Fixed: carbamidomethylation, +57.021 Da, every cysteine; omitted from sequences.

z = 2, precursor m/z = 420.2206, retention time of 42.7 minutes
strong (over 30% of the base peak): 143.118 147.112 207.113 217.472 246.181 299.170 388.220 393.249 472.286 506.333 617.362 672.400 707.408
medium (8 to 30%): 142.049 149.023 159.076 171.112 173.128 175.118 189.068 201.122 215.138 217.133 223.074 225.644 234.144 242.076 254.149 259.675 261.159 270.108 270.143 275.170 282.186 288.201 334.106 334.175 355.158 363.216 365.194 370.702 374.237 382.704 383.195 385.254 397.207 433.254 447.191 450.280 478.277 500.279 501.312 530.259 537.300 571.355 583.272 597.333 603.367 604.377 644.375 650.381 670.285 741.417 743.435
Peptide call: GEM[Oxidation]LVFK
Reliability: 75%
Other contenders: other (25%)
Observed mass: 838.427 Da
Ions assigned:
mz,ion
147.11,y1
393.25,y3
506.33,y4
334.11,b3
447.19,b4
382.70,y6-H2O++
383.20,y6-NH3++
270.11,b3-CH4SO
159.08,a2
388.22,prec-CH4SO++

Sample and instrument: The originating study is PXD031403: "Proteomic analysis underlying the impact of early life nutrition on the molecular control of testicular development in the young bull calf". Derived from Bos taurus. Recorded for this sample: material: testes parenchyma. Protease: trypsin. Acquired on Q Exactive with HCD.